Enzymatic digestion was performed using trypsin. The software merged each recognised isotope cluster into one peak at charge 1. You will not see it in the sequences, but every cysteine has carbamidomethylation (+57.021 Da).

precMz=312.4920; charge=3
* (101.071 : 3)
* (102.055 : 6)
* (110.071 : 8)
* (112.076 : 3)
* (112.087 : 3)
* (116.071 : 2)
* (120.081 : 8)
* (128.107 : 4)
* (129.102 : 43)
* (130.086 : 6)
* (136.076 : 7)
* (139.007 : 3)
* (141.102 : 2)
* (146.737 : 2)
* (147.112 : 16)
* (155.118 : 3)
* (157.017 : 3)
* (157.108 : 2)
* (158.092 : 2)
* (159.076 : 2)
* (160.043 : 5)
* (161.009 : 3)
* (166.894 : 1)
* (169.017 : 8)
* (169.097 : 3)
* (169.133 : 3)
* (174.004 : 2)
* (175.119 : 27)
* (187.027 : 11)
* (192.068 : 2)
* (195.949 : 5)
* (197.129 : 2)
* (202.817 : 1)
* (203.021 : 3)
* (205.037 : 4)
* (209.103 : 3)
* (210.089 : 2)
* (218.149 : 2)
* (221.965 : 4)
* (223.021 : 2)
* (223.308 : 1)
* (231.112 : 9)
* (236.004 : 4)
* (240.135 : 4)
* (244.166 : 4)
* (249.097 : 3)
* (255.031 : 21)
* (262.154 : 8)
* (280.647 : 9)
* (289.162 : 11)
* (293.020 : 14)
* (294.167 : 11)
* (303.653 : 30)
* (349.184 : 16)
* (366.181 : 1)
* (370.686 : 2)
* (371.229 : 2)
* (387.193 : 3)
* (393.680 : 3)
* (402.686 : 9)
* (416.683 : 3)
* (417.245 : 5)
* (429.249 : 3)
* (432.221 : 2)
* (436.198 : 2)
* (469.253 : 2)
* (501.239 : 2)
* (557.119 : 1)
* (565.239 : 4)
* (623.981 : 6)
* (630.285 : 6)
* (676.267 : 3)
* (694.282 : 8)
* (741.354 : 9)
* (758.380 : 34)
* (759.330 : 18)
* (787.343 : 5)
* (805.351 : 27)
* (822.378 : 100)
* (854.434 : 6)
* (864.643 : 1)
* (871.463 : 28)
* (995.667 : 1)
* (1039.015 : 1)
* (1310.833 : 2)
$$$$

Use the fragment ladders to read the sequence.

The precursor at m/z 312.4920, charge 3+, has a neutral mass of 934.454 Da.

y ions, from the C-terminus, starting at water plus a proton (19.018):
y1 175.119: +156.101 = R
y2 289.162: +114.043 = N
y3 436.198: +147.036 = M(+15.99)
y4 565.239: +129.041 = E
y5 694.282: +129.043 = E
y6 822.378: +128.096 = K
Beyond the last y ion, up to the whole peptide (MH+): 113.08 = L/I

The peptide in the match is LKEEM(+15.99)NR, at 934.454 Da by calculation. The masses do not tell L from I, so that choice is not read from the ladders.

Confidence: 0.99
Labelled peaks: 822.378: y6; 758.380: y6-CH4SO; 175.119: y1; 805.351: y6-NH3; 289.162: y2; 402.686: y6-H2O++; 694.282: y5; 102.055: immonium E; 630.285: b5-NH3; 565.239: y4; 112.087: immonium R-NH3; 676.267: y5-H2O; 501.239: y4-CH4SO; 157.108: y1-H2O; 371.229: b3; 436.198: y3; 158.092: y1-NH3; 210.089: y3-NH3++